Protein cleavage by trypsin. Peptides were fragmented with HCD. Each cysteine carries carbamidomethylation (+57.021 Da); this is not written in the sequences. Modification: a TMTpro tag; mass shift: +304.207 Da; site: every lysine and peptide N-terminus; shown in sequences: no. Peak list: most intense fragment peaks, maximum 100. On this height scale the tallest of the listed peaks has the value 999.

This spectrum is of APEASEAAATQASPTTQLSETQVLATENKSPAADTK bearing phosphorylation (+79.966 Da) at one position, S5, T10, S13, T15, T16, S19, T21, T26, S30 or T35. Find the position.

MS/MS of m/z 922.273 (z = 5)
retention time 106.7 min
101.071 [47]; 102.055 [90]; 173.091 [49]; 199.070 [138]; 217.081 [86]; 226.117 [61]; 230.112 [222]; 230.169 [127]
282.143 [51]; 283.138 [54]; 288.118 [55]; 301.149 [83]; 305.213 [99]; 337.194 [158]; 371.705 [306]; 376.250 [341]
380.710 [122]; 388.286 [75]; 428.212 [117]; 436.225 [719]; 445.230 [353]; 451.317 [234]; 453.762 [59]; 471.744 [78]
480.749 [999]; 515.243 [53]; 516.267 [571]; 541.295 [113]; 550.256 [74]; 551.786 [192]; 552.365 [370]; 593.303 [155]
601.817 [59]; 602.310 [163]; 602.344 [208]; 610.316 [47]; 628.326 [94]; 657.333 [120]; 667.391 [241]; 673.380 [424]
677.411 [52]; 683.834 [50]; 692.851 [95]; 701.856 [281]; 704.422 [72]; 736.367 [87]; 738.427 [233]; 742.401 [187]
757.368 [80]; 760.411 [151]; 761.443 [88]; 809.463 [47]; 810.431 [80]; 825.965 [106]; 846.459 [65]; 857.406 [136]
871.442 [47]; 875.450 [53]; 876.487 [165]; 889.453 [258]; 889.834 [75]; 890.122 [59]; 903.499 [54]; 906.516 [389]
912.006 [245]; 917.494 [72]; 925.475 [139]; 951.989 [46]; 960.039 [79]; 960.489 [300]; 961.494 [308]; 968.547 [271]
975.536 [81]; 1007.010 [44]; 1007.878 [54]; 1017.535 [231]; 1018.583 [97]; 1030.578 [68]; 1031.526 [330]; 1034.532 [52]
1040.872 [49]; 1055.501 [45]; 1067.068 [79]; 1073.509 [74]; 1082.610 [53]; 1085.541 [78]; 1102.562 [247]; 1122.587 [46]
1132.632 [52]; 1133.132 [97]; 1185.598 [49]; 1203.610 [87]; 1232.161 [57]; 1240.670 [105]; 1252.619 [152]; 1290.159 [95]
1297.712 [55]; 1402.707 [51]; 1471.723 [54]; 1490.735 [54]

Evidence: y9²⁺ at 810.431 and y7 at 1073.509. Fits S30. Does not fit T26. When tested against y2 at 552.365, y3 at 667.391 and y6 at 906.516, the placement at S30 holds and the placement at T35 does not. The fragment evidence, y9²⁺ at 810.431, y11²⁺ at 925.475 and y13²⁺ at 1017.535, agrees with S30 but not with T21. The peptide is APEASEAAATQASPTTQLSETQVLATENKS[Phospho]PAADTK; the site is S30.

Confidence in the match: very high, 99%
Fragment annotation: 101.071 (immonium Q), 102.055 (immonium E), 173.091 (internal AT), 199.070 (internal SE-H2O), 217.081 (internal SE), 230.112 (internal TQ), 283.138 (internal ATQ-H2O), 288.118 (internal EAS), 301.149 (internal ATQ), 305.213 (cleaved tag), 376.250 (b1), 428.212 (internal PTTQ), 451.317 (y1), 453.762 (y6²⁺), 541.295 (internal PTTQL), 552.365 (y2), 602.344 (b3), 628.326 (internal PTTQLS), 667.391 (y3), 673.380 (b4), 704.422 (y8-H3PO4²⁺), 738.427 (y4), 742.401 (b5-H2O), 760.411 (b5), 761.443 (y9-H3PO4²⁺), 809.463 (y5), 810.431 (y9²⁺), 825.965 (y10-H3PO4²⁺), 871.442 (b6-H2O), 876.487 (y11-H3PO4²⁺), 889.453 (b6), 906.516 (y6), 912.006 (y12-H3PO4²⁺), 925.475 (y11²⁺), 951.989 (y12-H2O²⁺), 960.489 (b7), 961.494 (b7+i), 968.547 (y13-H3PO4²⁺), 975.536 (y7-H3PO4), 1017.535 (y13²⁺), 1031.526 (b8), 1055.501 (y7-H2O), 1067.068 (y14²⁺), 1073.509 (y7), 1102.562 (b9), 1122.587 (y15-NH3²⁺), 1132.632 (y16-H3PO4²⁺), 1133.132 (y16-H3PO4²⁺+i), 1185.598 (b10-H2O), 1203.610 (b10), 1240.670 (y18-H3PO4²⁺), 1402.707 (b12), 1471.723 (b13-H2O)